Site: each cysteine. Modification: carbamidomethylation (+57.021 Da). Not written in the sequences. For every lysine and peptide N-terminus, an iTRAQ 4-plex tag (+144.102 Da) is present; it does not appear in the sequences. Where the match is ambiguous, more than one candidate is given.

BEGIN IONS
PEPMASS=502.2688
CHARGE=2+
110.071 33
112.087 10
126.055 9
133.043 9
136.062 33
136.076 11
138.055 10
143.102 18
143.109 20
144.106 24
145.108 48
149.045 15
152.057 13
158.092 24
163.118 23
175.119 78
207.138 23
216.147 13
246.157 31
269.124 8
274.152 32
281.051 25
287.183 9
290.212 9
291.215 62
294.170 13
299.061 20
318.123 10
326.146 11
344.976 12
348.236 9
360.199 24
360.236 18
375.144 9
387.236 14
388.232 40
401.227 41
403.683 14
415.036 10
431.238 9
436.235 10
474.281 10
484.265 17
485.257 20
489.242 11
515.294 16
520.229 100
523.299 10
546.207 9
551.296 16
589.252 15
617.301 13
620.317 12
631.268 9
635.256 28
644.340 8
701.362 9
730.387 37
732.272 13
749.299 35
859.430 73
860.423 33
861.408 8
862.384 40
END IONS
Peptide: ELQEGQR
Posterior probability: 98%
Modifications: only the fixed ones | Molecular formula: C38[13C]3H70N13[15N]O15 | Calculated mass: 1002.5216 Da | Intensity explained: 25% | Protein match: Cystathionine beta-synthase (Cbs, Q91WT9) | Precursor neutral mass: 1002.523 Da | Order not shown by the fragments: none
Peak identities: y1 = 175.119, intact tag = 145.108, y6 = 730.387, b1 = 274.152, a1 = 246.157, y3 = 360.199, y1-NH3 = 158.092, b3 = 515.294, b2 = 387.236, y5 = 617.301, y4 = 489.242, imm. R-NH3 = 112.087, b5 = 701.362, b4 = 644.340

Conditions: The sample was obtained from Mus musculus. Experimental condition: material: sperm; itraq mix: Cmtm4 knockout and wild type. enzyme=trypsin. The mass spectrometer was Q Exactive.